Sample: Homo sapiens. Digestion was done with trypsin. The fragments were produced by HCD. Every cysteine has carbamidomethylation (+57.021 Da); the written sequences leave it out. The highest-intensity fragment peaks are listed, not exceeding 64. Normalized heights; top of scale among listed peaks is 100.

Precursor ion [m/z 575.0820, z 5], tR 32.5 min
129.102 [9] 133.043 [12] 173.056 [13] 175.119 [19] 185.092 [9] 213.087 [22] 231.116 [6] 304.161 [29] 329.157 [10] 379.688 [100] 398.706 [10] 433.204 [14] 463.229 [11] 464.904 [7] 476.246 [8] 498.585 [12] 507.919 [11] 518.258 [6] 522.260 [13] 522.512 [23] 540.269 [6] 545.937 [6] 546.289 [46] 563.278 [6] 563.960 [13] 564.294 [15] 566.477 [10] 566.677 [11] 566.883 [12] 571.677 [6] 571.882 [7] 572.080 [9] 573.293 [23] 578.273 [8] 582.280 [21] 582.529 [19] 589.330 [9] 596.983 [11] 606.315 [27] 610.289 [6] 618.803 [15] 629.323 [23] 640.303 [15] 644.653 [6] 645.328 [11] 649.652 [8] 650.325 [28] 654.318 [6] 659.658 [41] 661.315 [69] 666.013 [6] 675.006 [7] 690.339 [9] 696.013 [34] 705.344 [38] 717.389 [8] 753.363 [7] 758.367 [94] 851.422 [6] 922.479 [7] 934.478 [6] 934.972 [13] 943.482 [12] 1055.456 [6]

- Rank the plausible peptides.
  [Carbamyl]-ERPVDREPVDREPVVCHPDLEER
Est. probability: 99%

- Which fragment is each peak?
  imm(C(cam)) at 133.043; b_1 at 173.056; y_1 at 175.119; internal PD-CO at 185.092; internal PD at 213.087; y_2 at 304.161; b_2 at 329.157; y_6(2+) at 379.688; b_6(2+) at 398.706; y_3 at 433.204; b_7(2+) at 463.229; b_11(3+) at 464.904; b_12(3+) at 507.919; b_13(3+) at 540.269; y_13(3+) at 545.937; y_4 at 546.289; p-NH3(5+) at 571.677; p-NH3(5+) 13C at 571.882; p-NH3(5+) 13C2 at 572.080; b_14(3+) at 573.293; b_15(3+) at 606.315; b_10-NH3(2+) at 610.289; b_10(2+) at 618.803; b_5 at 640.303; y_16(3+) at 649.652; b_16(3+) at 659.658; y_5 at 661.315; internal PVVCHP at 690.339; b_17(3+) at 705.344; y_6 at 758.367; y_8 at 1055.456